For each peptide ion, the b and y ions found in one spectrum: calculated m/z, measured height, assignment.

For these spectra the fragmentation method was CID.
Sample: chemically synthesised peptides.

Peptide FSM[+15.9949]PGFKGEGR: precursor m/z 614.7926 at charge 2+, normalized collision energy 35
175.119 [1%] <y(1)+>
232.140 [21%] <y(2)+>
235.108 [1%] <b(2)+>
347.188 [1%] <y(6)++>
361.183 [1%] <y(3)+>
375.698 [3%] <y(7)++>
382.143 [10%] <b(3)+>
406.194 [1%] <b(7)++>
418.204 [16%] <y(4)+>
424.225 [22%] <y(8)++>
479.196 [1%] <b(4)+>
497.742 [33%] <y(9)++>
499.226 [2%] <b(9)++>
536.217 [2%] <b(5)+>
541.258 [16%] <y(10)++>
546.299 [12%] <y(5)+>
683.286 [3%] <b(6)+>
693.368 [3%] <y(6)+>
750.389 [5%] <y(7)+>
811.381 [2%] <b(7)+>
847.442 [100%] <y(8)+>
868.402 [1%] <b(8)+>
994.477 [2%] <y(9)+>
997.445 [19%] <b(9)+>
1054.466 [2%] <b(10)+>
1081.510 [1%] <y(10)+>

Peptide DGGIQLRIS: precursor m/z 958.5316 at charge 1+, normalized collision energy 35
343.161 [1%] <b(4)+>
375.235 [1%] <y(3)+>
471.220 [1%] <b(5)+>
488.319 [1%] <y(4)+>
584.304 [1%] <b(6)+>
616.378 [1%] <y(5)+>
729.462 [1%] <y(6)+>
740.405 [13%] <b(7)+>
786.483 [1%] <y(7)+>
843.505 [100%] <y(8)+>
853.489 [12%] <b(8)+>

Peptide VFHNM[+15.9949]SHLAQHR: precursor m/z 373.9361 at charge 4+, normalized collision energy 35
156.593 [1%] <y(2)++>
171.096 [1%] <y(4)+++>
175.119 [2%] <y(1)+>
208.791 [1%] <y(5)+++>
247.144 [6%] <b(2)+>
254.477 [1%] <y(6)+++>
256.140 [1%] <y(4)++>
283.488 [2%] <y(7)+++>
290.462 [1%] <b(7)+++>
312.178 [27%] <y(2)+>
312.682 [27%] <y(5)++>
323.144 [2%] <b(5)++>
328.157 [7%] <b(8)+++>
351.836 [4%] <b(9)+++>
366.660 [6%] <b(6)++>
381.212 [1%] <y(6)++>
384.203 [2%] <b(3)+>
416.200 [100%] <y(10)+++>
424.728 [4%] <y(7)++>
435.190 [3%] <b(7)++>
440.208 [6%] <b(11)+++>
440.236 [6%] <y(3)+>
465.223 [56%] <y(11)+++>
498.246 [2%] <y(8)++>
498.246 [2%] <b(4)+>
511.274 [3%] <y(4)+>
527.250 [3%] <b(9)++>
555.267 [3%] <y(9)++>
591.280 [2%] <b(10)++>
624.358 [2%] <y(5)+>
659.809 [1%] <b(11)++>
732.313 [1%] <b(6)+>
761.417 [1%] <y(6)+>
869.372 [1%] <b(7)+>
1053.493 [1%] <b(9)+>